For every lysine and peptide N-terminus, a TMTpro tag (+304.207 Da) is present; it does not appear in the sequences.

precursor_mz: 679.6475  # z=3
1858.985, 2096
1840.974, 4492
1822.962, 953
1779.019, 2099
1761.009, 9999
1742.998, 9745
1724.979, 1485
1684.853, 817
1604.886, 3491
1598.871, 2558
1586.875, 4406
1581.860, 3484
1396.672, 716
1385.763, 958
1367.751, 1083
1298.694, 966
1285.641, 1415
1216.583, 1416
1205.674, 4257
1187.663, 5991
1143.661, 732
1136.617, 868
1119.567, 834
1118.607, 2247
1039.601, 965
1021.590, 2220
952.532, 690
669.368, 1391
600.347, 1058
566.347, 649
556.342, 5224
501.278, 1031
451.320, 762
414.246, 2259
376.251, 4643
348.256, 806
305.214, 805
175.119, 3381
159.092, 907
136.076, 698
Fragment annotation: y1 +R 175.119 | y4 +PAA 414.246 | y5 +S 501.278 | y6 +V 600.347 | y10 1119.567 | b1 +A 376.251 | y7-H3PO4 669.368 | y10-H3PO4 1021.590 | y12-H3PO4 1285.641 | b3-H3PO4 556.342 | a1 348.256 | intact tag 305.214
Sequences that fit:
#1 APT(+79.97)PS(+79.97)PVRS(+79.97)VSPAAR (98%)
Theoretical neutral mass: 2035.9219 Da | Error: -0.6 ppm | Matched intensity: 26% | Backbone bonds with an ion: 6 of 14 | Taxon: Homo sapiens | Neutral mass: 2035.921 Da | Order taken from the database: P2-S5, P6-S9, P12-A14

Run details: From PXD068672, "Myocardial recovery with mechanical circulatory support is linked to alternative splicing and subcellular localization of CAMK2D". Organism of origin: Homo sapiens. Conditions of this sample: material: left ventricular myocardium. The protease here was trypsin. Mass spectrometer: Q Exactive HF-X. Note that fragments of known charge are reported as if singly charged.